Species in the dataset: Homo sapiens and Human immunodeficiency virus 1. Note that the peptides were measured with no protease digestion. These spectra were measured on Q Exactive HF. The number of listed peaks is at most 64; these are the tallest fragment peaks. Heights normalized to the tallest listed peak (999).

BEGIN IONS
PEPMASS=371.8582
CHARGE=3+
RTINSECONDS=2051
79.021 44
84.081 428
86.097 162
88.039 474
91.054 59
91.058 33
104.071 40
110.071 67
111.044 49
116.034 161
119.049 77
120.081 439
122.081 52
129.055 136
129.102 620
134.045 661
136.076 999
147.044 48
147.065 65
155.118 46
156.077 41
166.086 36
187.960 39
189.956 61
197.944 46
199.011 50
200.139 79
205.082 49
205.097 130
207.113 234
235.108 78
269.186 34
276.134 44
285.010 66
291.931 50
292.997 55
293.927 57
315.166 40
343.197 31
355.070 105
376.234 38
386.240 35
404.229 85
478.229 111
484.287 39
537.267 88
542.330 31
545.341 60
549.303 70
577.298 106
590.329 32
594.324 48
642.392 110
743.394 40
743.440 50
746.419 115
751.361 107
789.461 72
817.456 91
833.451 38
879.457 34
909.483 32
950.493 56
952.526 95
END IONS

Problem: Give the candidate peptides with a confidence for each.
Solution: YAKDVKFGAD, confident

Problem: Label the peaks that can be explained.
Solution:
84.081 → imm. K-NH3
88.039 → imm. D
116.034 → y1-H2O
120.081 → imm. F
134.045 → y1
136.076 → imm. Y
200.139 → internal AK
205.082 → y2
205.097 → internal FG
207.113 → a2
235.108 → b2
276.134 → internal FGA
315.166 → internal AKD
343.197 → internal KDV
404.229 → internal KFGA
478.229 → b4
537.267 → y5
549.303 → a5
577.298 → b5
751.361 → y7
879.457 → y8
909.483 → b8
950.493 → y9

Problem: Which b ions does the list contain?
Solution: b2, b4, b5 and b8.

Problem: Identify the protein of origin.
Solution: 60 kDa heat shock protein, mitochondrial (HSPD1, P10809, Homo sapiens), residues 26 to 35.

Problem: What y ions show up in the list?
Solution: y1, y2, y5, y7, y8 and y9.

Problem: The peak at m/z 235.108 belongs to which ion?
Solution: m/z 235.108 is due to b2, that is, the first 2 residues (YA), charge 1+.